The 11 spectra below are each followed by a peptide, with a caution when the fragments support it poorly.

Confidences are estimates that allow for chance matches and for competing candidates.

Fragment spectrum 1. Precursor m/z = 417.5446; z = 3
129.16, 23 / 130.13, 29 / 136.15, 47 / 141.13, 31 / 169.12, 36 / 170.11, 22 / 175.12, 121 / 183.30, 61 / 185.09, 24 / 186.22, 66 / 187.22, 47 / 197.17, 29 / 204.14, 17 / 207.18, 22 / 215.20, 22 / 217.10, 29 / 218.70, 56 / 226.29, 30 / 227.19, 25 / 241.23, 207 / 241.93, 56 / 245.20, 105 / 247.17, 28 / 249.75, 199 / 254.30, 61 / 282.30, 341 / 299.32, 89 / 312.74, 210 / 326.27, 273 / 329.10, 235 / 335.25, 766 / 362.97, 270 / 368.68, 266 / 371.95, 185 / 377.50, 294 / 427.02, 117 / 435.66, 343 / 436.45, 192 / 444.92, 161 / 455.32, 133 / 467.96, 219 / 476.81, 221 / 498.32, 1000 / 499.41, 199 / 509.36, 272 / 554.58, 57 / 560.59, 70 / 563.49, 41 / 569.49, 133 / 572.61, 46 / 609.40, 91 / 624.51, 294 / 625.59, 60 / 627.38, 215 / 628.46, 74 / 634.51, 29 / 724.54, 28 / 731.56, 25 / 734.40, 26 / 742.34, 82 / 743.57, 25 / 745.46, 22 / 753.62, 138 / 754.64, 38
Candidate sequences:
#1 [+57.0215]-LKPIDEYC[+57.0215]R 0.45
#2 LK[+57.0215]PIDEYC[+57.0215]R 0.30
Neutral mass: 1249.612 Da
Identified fragments, assuming the first: imm(Y) at 136.15; y1 at 175.12; y3^2+ at 249.75; b2-NH3 at 282.30; b2 at 299.32; b5^2+ at 312.74; y2 at 335.25; y5^2+ at 371.95; b6^2+ at 377.50; y7-H2O^2+ at 467.96; y7^2+ at 476.81; y3 at 498.32; y3 M+1 at 499.41; b4 at 509.36; b5 at 624.51; b5 M+1 at 625.59; y4 at 627.38; y4 M+1 at 628.46; y5 at 742.34; b6 at 753.62; b6 M+1 at 754.64

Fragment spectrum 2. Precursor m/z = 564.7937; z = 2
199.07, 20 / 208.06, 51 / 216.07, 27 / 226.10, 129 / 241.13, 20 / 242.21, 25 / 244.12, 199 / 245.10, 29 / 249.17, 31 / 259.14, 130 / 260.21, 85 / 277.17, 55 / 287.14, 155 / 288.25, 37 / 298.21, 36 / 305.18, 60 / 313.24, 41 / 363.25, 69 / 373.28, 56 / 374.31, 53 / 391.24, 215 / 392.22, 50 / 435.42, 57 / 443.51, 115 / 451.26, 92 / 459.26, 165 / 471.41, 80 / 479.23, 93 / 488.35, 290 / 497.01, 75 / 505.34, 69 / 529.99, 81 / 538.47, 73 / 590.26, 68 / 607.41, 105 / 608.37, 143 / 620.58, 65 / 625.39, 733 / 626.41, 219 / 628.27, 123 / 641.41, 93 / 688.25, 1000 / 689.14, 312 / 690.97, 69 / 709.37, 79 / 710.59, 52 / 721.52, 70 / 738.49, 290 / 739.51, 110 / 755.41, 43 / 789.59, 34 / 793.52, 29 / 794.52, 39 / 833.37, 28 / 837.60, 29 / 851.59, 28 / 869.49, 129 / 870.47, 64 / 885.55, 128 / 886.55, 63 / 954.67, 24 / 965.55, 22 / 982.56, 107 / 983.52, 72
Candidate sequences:
#1 [+27.9949]-SQFIHNNLK 0.80
#2 S[+27.9949]QFIHNNLK 0.05
Source protein: SH3 and PX domain-containing protein 2A (SH3PXD2A, Q5TCZ1); Protein's organism: Homo sapiens; Neutral mass: 1127.573 Da
Identified fragments, assuming the first: a2 at 216.07; b2-H2O at 226.10; y2-H2O at 242.21; b2 at 244.12; y2 at 260.21; y5^2+ at 313.24; a3 at 363.25; b3-H2O at 373.28; b3 at 391.24; b3 M+1 at 392.22; y7^2+ at 443.51; y4-NH3 at 471.41; y4 at 488.35; y5-H2O at 607.41; y5-NH3 at 608.37; y5 at 625.39; y5 M+1 at 626.41; b5 at 641.41; y6-NH3 at 721.52; y6 at 738.49; y6 M+1 at 739.51; b6 at 755.41; b7 at 869.49; b7 M+1 at 870.47; y7 at 885.55; y7 M+1 at 886.55; b8-NH3 at 965.55; b8 at 982.56; b8 M+1 at 983.52

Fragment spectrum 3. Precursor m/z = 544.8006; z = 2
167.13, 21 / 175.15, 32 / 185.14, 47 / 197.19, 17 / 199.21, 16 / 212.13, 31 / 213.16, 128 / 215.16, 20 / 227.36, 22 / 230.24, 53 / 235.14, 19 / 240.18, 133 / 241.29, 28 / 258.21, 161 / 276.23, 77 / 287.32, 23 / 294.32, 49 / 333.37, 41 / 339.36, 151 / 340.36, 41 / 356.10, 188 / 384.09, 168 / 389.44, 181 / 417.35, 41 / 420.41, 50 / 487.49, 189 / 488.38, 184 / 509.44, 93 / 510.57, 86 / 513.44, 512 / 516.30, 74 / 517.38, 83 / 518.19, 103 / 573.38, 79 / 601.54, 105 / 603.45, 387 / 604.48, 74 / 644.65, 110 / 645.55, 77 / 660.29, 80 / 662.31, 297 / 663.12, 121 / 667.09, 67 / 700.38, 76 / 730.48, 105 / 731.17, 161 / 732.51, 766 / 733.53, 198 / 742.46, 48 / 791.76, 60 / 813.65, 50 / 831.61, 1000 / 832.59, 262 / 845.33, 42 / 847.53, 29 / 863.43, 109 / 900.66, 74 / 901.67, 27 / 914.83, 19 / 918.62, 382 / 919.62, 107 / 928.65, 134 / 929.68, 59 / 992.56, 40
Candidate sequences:
#1 [+57.0215]-LSVEDVLTR 0.75
Neutral mass: 1087.587 Da
Identified fragments: y1 at 175.15; a2 at 230.24; b2-H2O at 240.18; b2 at 258.21; y2 at 276.23; b3-H2O at 339.36; y3 at 389.44; y4 at 488.38; a5 at 573.38; b5 at 601.54; y5 at 603.45; y5 M+1 at 604.48; b6 at 700.38; y6 at 732.51; y6 M+1 at 733.53; y7 at 831.61; y7 M+1 at 832.59; y8-H2O at 900.66; y8 at 918.62; y8 M+1 at 919.62

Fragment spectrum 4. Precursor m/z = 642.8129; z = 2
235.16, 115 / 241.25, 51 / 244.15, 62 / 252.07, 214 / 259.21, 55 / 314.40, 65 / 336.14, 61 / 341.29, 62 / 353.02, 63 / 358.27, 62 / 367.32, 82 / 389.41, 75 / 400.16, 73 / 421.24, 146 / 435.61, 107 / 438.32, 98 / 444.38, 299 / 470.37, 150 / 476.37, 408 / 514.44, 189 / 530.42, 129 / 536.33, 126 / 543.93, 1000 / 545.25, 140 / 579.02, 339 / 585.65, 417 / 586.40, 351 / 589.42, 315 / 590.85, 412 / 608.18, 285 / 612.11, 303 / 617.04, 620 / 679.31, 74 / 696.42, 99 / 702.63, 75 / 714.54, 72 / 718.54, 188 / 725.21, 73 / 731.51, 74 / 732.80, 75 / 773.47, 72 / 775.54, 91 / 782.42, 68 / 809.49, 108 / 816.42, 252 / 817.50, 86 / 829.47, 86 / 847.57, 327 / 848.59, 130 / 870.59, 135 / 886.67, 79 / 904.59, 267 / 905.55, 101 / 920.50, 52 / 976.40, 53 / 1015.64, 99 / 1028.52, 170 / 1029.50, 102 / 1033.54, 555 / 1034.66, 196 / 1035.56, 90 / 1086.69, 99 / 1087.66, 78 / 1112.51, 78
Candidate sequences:
#1 NHE[+57.0215]EEISTLR 0.70
Neutral mass: 1283.611 Da
Identified fragments: b2-NH3 at 235.16; b2 at 252.07; y3 at 389.41; b3-NH3 at 421.24; b3 at 438.32; y4 at 476.37; y5 at 589.42; b5-NH3 at 679.31; b5 at 696.42; y6 at 718.54; b6 at 809.49; y7-H2O at 829.47; y7 at 847.57; y7 M+1 at 848.59; y8-H2O at 1015.64; y8 at 1033.54; y8 M+1 at 1034.66

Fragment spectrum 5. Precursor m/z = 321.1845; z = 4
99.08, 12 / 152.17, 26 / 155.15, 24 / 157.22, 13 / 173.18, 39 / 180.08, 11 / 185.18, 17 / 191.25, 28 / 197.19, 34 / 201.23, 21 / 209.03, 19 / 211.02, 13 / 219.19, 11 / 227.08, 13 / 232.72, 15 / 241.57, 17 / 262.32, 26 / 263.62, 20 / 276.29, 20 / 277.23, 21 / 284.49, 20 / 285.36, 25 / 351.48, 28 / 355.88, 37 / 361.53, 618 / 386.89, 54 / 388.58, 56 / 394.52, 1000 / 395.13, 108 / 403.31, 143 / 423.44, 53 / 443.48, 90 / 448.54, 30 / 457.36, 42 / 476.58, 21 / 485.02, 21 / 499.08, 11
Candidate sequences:
#1 QTRSSPVLQHK picked at isotope +1 0.80
Neutral mass: 1280.709 Da (M+1 peak)
Identified fragments: y6^2+ at 361.53; y3-NH3 at 395.13; y8^2+ at 448.54

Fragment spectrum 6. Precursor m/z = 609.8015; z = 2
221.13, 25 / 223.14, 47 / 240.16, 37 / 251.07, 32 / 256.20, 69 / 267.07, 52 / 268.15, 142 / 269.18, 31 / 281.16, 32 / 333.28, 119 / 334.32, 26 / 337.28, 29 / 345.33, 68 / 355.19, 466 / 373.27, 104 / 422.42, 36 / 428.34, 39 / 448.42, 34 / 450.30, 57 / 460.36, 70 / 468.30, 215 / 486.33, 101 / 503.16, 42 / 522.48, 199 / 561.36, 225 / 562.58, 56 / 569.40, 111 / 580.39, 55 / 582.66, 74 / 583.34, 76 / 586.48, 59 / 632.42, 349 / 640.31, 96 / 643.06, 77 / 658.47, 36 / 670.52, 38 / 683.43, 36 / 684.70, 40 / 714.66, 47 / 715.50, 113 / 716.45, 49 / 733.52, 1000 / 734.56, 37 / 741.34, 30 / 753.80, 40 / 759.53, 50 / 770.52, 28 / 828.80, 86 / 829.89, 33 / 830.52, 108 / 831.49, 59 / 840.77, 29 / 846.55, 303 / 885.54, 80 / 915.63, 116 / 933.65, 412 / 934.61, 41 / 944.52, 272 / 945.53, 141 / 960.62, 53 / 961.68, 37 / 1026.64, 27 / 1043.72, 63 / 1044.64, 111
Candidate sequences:
#1 [+42.0106]-NESLTATDGLR 0.85
Formula: C49H83N15O21; Precursor mass error: -0.3 ppm; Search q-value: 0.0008; Source protein: SH3 and PX domain-containing protein 2A (SH3PXD2A, Q5TCZ1); Protein's organism: Homo sapiens; Neutral mass: 1217.588 Da
Identified fragments: b2-H2O at 268.15; b3-H2O at 355.19; b3 at 373.27; y4 at 460.36; b4-H2O at 468.30; b4 at 486.33; y5 at 561.36; b5-H2O at 569.40; y6 at 632.42; b6-H2O at 640.31; b6 at 658.47; y7-H2O at 715.50; y7 at 733.52; y7 M+1 at 734.56; b7 at 759.53; y8 at 846.55; y9-H2O at 915.63; y9 at 933.65; y9 M+1 at 934.61; b10-H2O at 1026.64; b10 at 1044.64

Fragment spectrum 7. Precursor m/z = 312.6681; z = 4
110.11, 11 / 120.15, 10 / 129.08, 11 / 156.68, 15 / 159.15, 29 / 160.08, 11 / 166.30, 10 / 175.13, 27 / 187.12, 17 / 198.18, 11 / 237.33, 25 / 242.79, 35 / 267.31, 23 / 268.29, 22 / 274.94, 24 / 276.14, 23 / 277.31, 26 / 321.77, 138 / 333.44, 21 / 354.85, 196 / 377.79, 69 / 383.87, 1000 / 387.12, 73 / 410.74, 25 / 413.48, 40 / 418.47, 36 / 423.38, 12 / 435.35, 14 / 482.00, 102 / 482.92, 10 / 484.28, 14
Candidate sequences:
#1 VSVHVIEGDHR 0.90
Formula: C53H86N18O17; Precursor mass error: +1.2 ppm; Neutral mass: 1246.643 Da
Identified fragments: a2 at 159.15; y1 at 175.13; y8^3+ at 321.77; y9^3+ or y6-H2O^2+ at 354.85; y10^3+ at 383.87; y7^2+ at 413.48; y8^2+ at 482.00

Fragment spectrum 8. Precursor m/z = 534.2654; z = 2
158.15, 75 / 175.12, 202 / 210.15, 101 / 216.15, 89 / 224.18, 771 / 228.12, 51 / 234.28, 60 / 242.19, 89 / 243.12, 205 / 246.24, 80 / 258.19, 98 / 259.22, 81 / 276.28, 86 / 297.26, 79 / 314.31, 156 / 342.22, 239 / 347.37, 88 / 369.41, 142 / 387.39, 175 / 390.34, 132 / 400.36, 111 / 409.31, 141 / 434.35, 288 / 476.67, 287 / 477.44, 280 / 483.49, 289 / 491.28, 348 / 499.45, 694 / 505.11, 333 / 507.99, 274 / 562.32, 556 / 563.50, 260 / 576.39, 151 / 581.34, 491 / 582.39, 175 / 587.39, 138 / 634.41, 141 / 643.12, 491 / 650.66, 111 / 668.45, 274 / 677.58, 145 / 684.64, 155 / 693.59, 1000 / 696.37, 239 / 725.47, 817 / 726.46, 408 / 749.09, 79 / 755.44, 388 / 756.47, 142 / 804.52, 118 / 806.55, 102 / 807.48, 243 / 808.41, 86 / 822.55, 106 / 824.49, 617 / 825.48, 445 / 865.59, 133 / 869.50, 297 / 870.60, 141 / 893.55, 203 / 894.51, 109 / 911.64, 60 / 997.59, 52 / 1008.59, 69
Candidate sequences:
#1 [+42.0106]-RNSSFSTAR 0.80
Neutral mass: 1066.516 Da
Identified fragments: y1-NH3 at 158.15; y1 at 175.12; y2-H2O at 228.12; y2 at 246.24; y3 at 347.37; b3 at 400.36; y4 at 434.35; y5 at 581.34; y5 M+1 at 582.39; b5 at 634.41; y6 at 668.45; y7 at 755.44; y7 M+1 at 756.47; b7-H2O at 804.52; b7 at 822.55; y8 at 869.50; y8 M+1 at 870.60; b8 at 893.55; b8 M+1 at 894.51

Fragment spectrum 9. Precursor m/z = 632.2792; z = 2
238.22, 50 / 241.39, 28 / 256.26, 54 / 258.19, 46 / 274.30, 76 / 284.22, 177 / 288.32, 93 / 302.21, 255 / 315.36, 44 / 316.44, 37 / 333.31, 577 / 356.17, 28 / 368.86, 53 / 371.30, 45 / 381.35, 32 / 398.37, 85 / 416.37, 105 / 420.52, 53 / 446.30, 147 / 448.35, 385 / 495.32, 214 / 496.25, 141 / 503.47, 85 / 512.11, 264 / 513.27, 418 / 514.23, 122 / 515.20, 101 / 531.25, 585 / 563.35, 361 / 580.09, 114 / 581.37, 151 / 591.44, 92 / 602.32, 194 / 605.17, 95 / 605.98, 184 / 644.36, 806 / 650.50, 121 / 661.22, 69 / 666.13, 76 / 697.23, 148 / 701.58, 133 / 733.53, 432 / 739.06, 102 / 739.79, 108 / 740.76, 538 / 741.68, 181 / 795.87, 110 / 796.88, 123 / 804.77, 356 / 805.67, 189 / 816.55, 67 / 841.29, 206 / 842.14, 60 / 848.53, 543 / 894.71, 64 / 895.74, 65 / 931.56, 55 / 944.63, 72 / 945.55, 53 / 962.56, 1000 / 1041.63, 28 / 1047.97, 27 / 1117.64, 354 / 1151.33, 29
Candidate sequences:
#1 [+27.9949]-SSVNDIGDDWK 0.80
Neutral mass: 1262.544 Da
Identified fragments: a3 at 274.30; b3-H2O at 284.22; b3 at 302.21; y2-H2O at 315.36; y2 at 333.31; b4-H2O at 398.37; b4 at 416.37; y3 at 448.35; b5-H2O at 513.27; b5-H2O M+1 at 514.23; b5 at 531.25; y4 at 563.35; y5-H2O at 602.32; b6 at 644.36; y6 at 733.53; b8 at 816.55; y7 at 848.53; b9 at 931.56; y8-H2O at 944.63; y8 at 962.56; b10 at 1117.64

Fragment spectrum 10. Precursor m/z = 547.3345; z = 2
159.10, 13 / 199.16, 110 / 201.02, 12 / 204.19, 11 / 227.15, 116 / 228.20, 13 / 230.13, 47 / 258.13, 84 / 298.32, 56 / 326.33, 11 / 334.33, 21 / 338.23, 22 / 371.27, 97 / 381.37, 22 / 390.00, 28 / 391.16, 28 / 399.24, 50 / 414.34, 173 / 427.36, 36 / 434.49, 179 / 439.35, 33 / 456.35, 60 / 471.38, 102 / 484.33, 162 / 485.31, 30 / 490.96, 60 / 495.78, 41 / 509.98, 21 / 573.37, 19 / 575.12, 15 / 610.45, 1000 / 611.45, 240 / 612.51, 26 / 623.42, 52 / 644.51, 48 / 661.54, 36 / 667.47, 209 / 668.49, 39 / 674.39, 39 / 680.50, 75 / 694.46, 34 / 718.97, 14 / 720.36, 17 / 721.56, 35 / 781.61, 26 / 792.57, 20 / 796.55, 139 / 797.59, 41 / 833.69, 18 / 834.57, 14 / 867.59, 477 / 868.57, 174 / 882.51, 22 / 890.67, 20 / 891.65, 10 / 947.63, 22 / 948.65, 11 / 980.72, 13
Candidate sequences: unknown
Neutral mass: 1092.654 Da

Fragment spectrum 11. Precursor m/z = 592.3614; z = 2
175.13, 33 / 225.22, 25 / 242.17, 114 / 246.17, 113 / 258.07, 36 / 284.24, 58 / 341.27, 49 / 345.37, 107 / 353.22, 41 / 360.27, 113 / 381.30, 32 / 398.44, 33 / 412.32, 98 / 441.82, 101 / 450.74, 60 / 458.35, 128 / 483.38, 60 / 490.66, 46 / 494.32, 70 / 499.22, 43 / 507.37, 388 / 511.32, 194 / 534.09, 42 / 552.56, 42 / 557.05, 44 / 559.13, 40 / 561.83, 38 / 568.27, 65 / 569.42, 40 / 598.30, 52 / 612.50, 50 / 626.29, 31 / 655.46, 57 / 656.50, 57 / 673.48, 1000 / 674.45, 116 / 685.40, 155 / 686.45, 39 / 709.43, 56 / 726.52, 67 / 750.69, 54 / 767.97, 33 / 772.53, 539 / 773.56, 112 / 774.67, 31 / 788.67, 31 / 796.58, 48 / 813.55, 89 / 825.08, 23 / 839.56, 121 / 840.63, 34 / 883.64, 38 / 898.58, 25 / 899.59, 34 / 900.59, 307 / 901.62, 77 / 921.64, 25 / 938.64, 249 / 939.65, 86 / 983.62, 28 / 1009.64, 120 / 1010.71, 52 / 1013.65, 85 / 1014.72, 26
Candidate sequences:
#1 AVIQVSQIVAR 0.90
Formula: C52H94N16O15; Precursor mass error: -0.2 ppm; Neutral mass: 1182.708 Da
Identified fragments: y1 at 175.13; y2 at 246.17; b3 at 284.24; y3 at 345.37; b4 at 412.32; y8-H2O^2+ at 441.82; y4 at 458.35; a5 at 483.38; b5-NH3 at 494.32; y9^2+ at 507.37; b5 at 511.32; y10^2+ at 557.05; y6-H2O at 655.46; y6 at 673.48; y6 M+1 at 674.45; b7-NH3 at 709.43; b7 at 726.52; y7 at 772.53; y7 M+1 at 773.56; b8 at 839.56; b8 M+1 at 840.63; y8-NH3 at 883.64; y8 at 900.59; y8 M+1 at 901.62; b9-NH3 at 921.64; b9 at 938.64; b9 M+1 at 939.65; b10 at 1009.64; b10 M+1 at 1010.71; y9 at 1013.65; y9 M+1 at 1014.72

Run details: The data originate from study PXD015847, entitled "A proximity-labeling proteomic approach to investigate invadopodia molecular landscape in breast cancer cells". Sample from Homo sapiens. The sample was digested using trypsin. Spectra were acquired on LTQ Orbitrap Velos. Fragment m/z values are accurate only to about 0.5.